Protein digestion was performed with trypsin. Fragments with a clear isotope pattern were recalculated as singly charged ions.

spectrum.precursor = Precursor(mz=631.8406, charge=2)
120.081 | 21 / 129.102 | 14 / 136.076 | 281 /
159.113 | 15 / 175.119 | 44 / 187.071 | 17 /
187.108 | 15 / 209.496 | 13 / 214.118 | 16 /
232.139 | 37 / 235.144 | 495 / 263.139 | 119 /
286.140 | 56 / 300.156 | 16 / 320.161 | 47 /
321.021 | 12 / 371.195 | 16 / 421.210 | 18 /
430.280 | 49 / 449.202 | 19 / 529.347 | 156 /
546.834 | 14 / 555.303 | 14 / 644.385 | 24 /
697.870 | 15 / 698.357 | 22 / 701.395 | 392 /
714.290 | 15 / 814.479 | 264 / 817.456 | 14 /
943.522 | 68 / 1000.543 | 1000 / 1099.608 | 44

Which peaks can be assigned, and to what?
y_1 (175.119), y_2 (232.139), y_4 (430.280), y_5 (529.347), y_7 (701.395), y_8 (814.479), y_9 (943.522), y_10 (1000.543), y_11 (1099.608), b_2 (263.139), b_3 (320.161), b_4 (449.202), a_2 (235.144), a_4 (421.210), int GE (187.071), int VGE (286.140), int GEI (300.156), int GDVV (371.195), immonium Y (136.076)

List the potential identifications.
1. YVGEIGDVVVGR - confident, 99%

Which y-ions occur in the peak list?
y1, y2, y4, y5, y7, y8, y9, y10 and y11.

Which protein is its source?
Exosome complex component RRP4 (LOC118262626, A0A2H1W0G5, Spodoptera frugiperda), residues 77 to 88 (other genes whose proteins hold it: 1).

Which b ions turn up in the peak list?
b2, b3 and b4.

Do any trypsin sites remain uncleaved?
Missed sites: 0.